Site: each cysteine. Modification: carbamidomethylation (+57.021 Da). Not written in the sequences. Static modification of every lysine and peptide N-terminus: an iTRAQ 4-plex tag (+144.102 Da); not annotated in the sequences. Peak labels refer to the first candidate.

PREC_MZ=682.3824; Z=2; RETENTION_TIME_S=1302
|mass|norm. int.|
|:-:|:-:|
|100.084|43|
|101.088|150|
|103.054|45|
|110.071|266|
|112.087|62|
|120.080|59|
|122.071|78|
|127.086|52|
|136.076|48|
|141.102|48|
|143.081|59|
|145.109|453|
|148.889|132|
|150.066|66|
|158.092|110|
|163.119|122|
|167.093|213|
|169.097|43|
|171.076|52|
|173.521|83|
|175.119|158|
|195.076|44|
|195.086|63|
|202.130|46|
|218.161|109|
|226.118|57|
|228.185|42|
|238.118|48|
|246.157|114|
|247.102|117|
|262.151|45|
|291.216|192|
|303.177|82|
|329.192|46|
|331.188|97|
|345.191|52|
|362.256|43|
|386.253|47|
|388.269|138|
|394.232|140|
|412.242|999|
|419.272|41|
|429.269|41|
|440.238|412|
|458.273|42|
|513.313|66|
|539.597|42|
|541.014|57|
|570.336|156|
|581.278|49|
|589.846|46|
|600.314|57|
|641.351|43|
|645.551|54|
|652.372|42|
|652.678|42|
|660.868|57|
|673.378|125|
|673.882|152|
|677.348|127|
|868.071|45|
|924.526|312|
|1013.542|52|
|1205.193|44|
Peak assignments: y1 +R (175.119) | y5 (513.313) | y6 +G (570.336) | y10 (924.526) | b1 +T (246.157) | b2 +G (303.177) | b3 +H (440.238) | y1-17 (158.092) | y7-17 (652.372) | b6-18 (677.348) | a1 (218.161) | a3 (412.242) | p-18(2+) (673.378) | int PA-28 (141.102) | int GH-28 (167.093) | int PA (169.097) | int GH (195.086) | int GPA (226.118) | immonium H (110.071) | immonium R-17 (112.087) | tag ion (145.109) | p-18(2+) 13C (673.882)
First choice: TGHPGTVGPAGIR
Confidence: 99%
Modifications: only the fixed ones; Chemical formula: C56[13C]3H98N19[15N]O17; Theoretical neutral mass: 1362.7490 Da; Mass error: +0.9 ppm; Explained intensity: 60%; From protein: Collagen alpha-2(I) chain (COL1A2, P08123); Location: 1068-1080; Species: Homo sapiens; Residues the ladder does not order: P4-V7, P9-I12

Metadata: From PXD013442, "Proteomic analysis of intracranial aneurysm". The sample derives from Homo sapiens. Proteins were subjected to digestion with trypsin. Fragmentation by HCD; spectra measured on LTQ Orbitrap.